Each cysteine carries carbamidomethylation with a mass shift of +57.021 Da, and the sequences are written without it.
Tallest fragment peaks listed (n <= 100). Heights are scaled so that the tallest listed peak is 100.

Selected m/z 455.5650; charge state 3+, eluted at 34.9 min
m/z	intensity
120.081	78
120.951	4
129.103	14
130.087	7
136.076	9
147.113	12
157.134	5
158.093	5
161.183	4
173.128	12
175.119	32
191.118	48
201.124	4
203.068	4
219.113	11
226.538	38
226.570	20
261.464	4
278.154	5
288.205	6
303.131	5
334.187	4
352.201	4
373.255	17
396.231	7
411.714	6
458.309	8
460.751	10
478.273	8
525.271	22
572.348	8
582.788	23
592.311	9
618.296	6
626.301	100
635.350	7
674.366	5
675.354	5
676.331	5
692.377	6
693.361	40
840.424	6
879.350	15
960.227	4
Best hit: ISDEERFDVVR, 0.99
Precursor mass error: -0.0 ppm | Explained intensity: 49% | Backbone bonds with an ion: 8 of 10
Marked peaks:
120.08	imm. F
158.09	y1-NH3
173.13	a2
175.12	y1
201.12	b2
203.07	int SD
373.26	y3
396.23	y6++
460.75	y7++
525.27	y8++
582.79	y9++
626.30	y10++
635.35	y5

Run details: Derived from Fomitopsis pinicola. Proteins were digested with trypsin. Tandem mass spectra were obtained on Orbitrap Exploris 480.